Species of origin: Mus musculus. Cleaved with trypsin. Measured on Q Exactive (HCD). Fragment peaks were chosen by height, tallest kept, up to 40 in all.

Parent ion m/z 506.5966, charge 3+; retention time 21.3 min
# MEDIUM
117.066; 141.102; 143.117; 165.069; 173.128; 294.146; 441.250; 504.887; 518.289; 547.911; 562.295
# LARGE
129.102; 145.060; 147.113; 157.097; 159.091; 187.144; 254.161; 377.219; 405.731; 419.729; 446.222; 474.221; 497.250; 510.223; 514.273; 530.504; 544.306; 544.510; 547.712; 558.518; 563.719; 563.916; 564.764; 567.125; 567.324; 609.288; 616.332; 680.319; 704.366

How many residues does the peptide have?
12 residues.

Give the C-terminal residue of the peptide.
Residue: lysine (K).

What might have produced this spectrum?
#1 RPQDK(gg)VAVSEM(ox)K (0.99)

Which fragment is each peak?
129.102  y1-18
147.113  y1
254.161  b2
294.146  y2
419.729  b6^2
446.222  y4-64
497.250  b4
510.223  y4
609.288  y5
616.332  y6-64
680.319  y6

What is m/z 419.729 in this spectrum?
Peak at m/z 419.729, assigned b6^2: the first 6 residues (RPQDKV), charge 2+.